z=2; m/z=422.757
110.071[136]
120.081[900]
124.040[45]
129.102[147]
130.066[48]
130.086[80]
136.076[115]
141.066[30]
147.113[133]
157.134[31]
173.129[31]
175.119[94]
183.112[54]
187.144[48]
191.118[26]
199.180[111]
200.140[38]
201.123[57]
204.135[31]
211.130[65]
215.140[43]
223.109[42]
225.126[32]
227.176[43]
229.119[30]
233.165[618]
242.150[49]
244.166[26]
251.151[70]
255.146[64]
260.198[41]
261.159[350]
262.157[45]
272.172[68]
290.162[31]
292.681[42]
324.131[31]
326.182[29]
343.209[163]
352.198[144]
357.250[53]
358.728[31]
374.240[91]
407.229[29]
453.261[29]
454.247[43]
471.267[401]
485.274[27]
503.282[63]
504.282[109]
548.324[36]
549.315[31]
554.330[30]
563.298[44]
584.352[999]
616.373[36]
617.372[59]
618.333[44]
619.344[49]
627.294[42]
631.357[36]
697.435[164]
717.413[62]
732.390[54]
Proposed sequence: FLLQAPR
Chance of being right: 99%
PTMs: none | Monoisotopic mass: 843.4967 Da | Share of listed intensity explained: 62% | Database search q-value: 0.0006 | Precursor neutral mass: 843.499 Da | Order not fixed by the main ion series: none
Assignments:
m/z 175.119: y(1)
m/z 272.172: y(2)
m/z 343.209: y(3)
m/z 471.267: y(4)
m/z 584.352: y(5)
m/z 292.681: y(5) 2+
m/z 697.435: y(6)
m/z 261.159: b(2)
m/z 374.240: b(3)
m/z 255.146: y(2)-NH3
m/z 326.182: y(3)-NH3
m/z 485.274: b(4)-NH3
m/z 233.165: a(2)
m/z 199.180: internal LL-CO
m/z 227.176: internal LL
m/z 242.150: internal LQ
m/z 120.081: imm. F

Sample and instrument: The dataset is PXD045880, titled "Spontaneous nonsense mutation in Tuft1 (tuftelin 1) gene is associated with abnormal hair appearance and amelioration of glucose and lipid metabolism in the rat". Taxonomy: Rattus norvegicus. The sample: strain: BXH6 recombinant inbred; material: liver; genotype: wild type. Cleavage enzyme: trypsin. MS/MS on Orbitrap Exploris 480, fragmentation by HCD.